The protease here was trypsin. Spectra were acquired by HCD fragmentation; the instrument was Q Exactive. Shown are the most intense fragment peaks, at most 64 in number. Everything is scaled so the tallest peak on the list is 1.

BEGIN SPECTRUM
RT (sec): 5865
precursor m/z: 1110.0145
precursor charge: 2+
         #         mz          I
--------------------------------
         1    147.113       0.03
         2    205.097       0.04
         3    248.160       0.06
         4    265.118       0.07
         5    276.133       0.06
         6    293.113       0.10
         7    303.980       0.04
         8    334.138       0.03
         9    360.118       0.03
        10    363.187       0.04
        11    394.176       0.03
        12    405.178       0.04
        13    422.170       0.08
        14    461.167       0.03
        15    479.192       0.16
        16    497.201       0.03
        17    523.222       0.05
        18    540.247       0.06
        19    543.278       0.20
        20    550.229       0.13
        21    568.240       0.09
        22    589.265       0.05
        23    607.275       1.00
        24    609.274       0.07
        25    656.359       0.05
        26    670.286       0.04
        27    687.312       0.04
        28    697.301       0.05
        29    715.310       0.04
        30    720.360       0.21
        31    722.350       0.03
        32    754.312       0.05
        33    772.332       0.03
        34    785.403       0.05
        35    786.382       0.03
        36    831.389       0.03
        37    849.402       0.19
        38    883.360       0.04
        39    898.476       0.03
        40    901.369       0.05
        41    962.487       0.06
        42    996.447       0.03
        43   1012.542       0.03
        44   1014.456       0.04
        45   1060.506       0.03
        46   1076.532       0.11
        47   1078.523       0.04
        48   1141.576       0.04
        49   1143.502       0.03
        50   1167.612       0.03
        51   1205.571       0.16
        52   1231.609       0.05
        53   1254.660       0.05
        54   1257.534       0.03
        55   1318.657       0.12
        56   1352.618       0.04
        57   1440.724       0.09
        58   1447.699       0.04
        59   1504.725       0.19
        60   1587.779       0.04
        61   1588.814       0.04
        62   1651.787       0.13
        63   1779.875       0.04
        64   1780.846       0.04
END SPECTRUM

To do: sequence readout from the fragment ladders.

Precursor m/z = 1110.0145, charge = 2+, neutral mass = 2218.014 Da.

y series (read from the C-terminus; start 19.018, water plus a proton):
y1 147.113: +128.095 = K
y2 248.160: +101.047 = T
y3 363.187: +115.027 = D
y5 607.275: +244.088 = maybe D + E, or M(+15.99) + P; order not shown
y6 720.360: +113.085 = L/I
y7 849.402: +129.042 = E
y8 962.487: +113.085 = L/I
y9 1076.532: +114.045 = N
y10 1205.571: +129.039 = E
y11 1318.657: +113.086 = L/I
y12 1447.699: +129.042 = E
y13 1504.725: +57.026 = G
y14 1651.787: +147.062 = F
Difference between MH+ and the last y ion: 567.23 = a gap of unknown composition

For the b series, read from the N-terminus and start from a proton (1.007):
b2 293.113: +292.106 = maybe E + Y; order not shown
b4 497.201: +204.088 = maybe F + G; order not shown
b5 568.240: +71.039 = A
b6 715.310: +147.070 = F
b7 772.332: +57.022 = G
b8 901.369: +129.037 = E
b9 1014.456: +113.087 = L/I
b10 1143.502: +129.046 = E
b11 1257.534: +114.032 = N

Combined: (292.106 Da)(204.088 Da)AFGELENLEL(244.088 Da)DTK. These steps give only the mass of each gap. Each L may be isoleucine.

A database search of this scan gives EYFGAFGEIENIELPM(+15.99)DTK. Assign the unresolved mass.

- EY: calculated 292.106, observed 292.106
- FG: calculated 204.090, observed 204.088
- PM(+15.99): calculated 244.088, observed 244.088
Peptide mass: 2218.014 Da (calculated).

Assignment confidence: high, 99%
Peak annotations:
147.113 y1
205.097 internal-FG
248.160 y2
265.118 a2
276.133 internal-FGA
293.113 b2
334.138 internal-FGE
363.187 y3
405.178 internal-AFGE
422.170 b3-H2O
461.167 internal-PM(+15.99)DT
479.192 b4-H2O
497.201 b4
540.247 a5
543.278 y5-CH4SO
550.229 b5-H2O
568.240 b5
589.265 y5-H2O
607.275 y5
656.359 y6-CH4SO
687.312 a6
697.301 b6-H2O
715.310 b6
720.360 y6
754.312 b7-H2O
772.332 b7
785.403 y7-CH4SO
831.389 y7-H2O
849.402 y7
883.360 b8-H2O
901.369 b8
962.487 y8
996.447 b9-H2O
1014.456 b9
1076.532 y9
1141.576 y10-CH4SO
1143.502 b10
1205.571 y10
1254.660 y11-CH4SO
1257.534 b11
1318.657 y11
1352.618 b12-H2O
1440.724 y13-CH4SO
1447.699 y12
1504.725 y13
1651.787 y14